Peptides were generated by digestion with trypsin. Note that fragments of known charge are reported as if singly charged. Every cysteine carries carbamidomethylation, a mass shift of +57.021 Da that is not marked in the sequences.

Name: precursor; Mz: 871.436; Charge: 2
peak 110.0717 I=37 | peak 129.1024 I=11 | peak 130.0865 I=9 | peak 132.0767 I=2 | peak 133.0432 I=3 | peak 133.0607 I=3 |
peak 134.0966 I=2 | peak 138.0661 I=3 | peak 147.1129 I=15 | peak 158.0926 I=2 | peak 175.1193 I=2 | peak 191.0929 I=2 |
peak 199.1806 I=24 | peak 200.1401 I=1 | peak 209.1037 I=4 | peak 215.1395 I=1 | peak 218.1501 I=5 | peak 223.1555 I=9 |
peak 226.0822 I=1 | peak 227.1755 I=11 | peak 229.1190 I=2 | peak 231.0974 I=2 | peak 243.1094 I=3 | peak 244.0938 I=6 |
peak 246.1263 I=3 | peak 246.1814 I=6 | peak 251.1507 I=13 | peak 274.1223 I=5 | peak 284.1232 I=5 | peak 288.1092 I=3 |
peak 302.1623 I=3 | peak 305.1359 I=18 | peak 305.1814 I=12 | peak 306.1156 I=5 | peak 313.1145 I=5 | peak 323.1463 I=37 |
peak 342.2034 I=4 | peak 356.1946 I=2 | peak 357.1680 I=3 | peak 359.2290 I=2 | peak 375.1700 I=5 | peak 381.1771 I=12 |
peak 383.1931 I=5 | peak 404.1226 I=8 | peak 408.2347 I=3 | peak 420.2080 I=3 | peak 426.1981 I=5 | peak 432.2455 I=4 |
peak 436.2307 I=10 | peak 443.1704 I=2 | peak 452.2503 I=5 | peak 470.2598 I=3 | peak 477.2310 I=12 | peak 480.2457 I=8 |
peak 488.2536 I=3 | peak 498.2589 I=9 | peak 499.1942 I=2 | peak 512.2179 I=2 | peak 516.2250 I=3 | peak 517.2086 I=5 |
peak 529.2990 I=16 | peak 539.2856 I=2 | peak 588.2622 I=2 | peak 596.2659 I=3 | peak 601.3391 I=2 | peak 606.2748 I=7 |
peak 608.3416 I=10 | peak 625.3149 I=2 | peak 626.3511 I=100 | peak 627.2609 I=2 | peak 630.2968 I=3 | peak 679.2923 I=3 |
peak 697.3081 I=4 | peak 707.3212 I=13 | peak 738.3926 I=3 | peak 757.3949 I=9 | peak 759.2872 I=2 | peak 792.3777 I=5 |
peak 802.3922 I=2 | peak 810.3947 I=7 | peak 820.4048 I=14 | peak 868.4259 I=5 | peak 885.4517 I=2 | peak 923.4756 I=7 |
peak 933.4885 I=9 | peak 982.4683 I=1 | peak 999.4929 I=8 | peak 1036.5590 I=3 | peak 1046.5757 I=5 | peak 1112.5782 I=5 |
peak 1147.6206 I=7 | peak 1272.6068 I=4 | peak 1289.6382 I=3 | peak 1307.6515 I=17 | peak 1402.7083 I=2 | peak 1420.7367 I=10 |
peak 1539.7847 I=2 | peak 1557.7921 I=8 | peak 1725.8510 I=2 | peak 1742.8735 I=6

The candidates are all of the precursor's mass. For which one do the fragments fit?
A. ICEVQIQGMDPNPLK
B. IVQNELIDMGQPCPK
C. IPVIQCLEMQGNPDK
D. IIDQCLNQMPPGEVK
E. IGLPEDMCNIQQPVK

Candidate D, IIDQCLNQMPPGEVK.

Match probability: 99%
Fragment assignments:
y1-H2O	129.10
y1-NH3	130.09
imm(C(cam))	133.04
y1	147.11
a2	199.18
b2	227.18
y2	246.18
int. PGE	284.12
b3	342.20
int. LNQ	356.19
int. PPGE	381.18
int. PGEV	383.19
int. DQC	404.12
y4	432.25
b4-H2O	452.25
b4	470.26
int. PPGEV	480.25
int. QCLN	516.23
int. IDQC	517.21
y5	529.30
y6-H2O	608.34
y6	626.35
b5	630.30
y7	757.39
y8-NH3	868.43
y8	885.45
y9-NH3	982.47
y9	999.49
y10	1112.58
y11	1272.61